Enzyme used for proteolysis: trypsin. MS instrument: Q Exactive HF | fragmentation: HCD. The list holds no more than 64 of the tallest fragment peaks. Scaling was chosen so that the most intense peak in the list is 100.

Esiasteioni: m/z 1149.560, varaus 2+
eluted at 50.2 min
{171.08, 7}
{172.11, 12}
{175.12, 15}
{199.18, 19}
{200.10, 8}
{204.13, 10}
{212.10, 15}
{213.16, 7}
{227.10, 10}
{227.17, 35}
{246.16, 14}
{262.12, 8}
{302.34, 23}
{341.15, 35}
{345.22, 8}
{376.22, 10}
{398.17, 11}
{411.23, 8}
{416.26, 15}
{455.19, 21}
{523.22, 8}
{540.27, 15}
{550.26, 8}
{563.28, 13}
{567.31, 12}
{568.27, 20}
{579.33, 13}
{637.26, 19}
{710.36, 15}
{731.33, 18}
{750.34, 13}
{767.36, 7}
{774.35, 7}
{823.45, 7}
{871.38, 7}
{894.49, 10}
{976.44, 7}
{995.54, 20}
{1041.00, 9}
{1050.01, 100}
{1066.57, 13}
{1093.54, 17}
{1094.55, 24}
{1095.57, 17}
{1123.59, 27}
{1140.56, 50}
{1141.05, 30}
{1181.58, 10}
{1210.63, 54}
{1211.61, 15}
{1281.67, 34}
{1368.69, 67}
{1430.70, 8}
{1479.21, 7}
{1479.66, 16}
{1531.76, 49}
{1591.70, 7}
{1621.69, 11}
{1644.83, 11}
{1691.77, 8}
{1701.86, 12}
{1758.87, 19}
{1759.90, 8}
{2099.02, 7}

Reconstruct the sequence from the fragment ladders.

A precursor at m/z 1149.560 with charge 2+ means a neutral mass of 2297.105 Da.

In the y series, reading runs from the C-terminus and begins at water plus a proton (19.018):
y1 175.12: +156.10 = R
y2 246.16: +71.04 = A
y3 345.22: +99.06 = V
y4 416.26: +71.04 = A
y5 579.33: +163.07 = Y
y6 710.36: +131.03 = M
y7 823.45: +113.09 = L/I
y8 894.49: +71.04 = A
y9 995.54: +101.05 = T
y10 1066.57: +71.03 = A
y11 1123.59: +57.02 = G
y12 1210.63: +87.04 = S
y13 1281.67: +71.04 = A
y14 1368.69: +87.02 = S
y15 1531.76: +163.07 = Y
y16 1644.83: +113.07 = L/I
y17 1701.86: +57.03 = G
y18 1758.87: +57.01 = G
y ion 2099.02: +340.15 = a gap, not read here
From the last y ion to the whole peptide (MH+): 199.09 = a gap that fits A + Q (order open)

Beginning at a proton (1.007), read the b ions from the N-terminus:
b2 200.10: +199.09 = a gap that fits A + Q (order open)
b ion 767.36: +567.26 = a gap, not read here

These singly charged ions give only part of the sequence: <gap 199.09><gap 340.15>GGLYSASGATALMYAVAR. L stands for leucine or isoleucine, which have the same mass.

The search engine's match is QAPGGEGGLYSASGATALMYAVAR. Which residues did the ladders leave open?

QA accounts for the 199.09 gap (calc. 199.096).
PGGE accounts for the 340.15 gap (calc. 340.138).
Calculated mass 2297.111 Da; observed 2297.105 Da.

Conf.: 0.99
Fragment annotation: 1050.01 y22 2+; 1368.69 y14; 1210.63 y12; 1140.56 prec-H2O 2+; 1531.76 y15; 341.15 PGGE internal; 1281.67 y13; 1141.05 prec-NH3 2+; 1123.59 y11; 455.19 PGGEGG internal; 995.54 y9; 1758.87 y18; 637.26 b8-NH3; 175.12 y1; 212.10 PGG internal; 416.26 y4; 710.36 y6; 246.16 y2; 1066.57 y10; 579.33 y5; 750.34 b9-NH3; 172.11 a2; 1701.86 y17; 1644.83 y16; 398.17 PGGEG internal; 894.49 y8; 1041.00 y22-H2O 2+; 523.22 b6-NH3; 345.22 y3; 200.10 b2; 2099.02 y22; 823.45 y7; 767.36 b9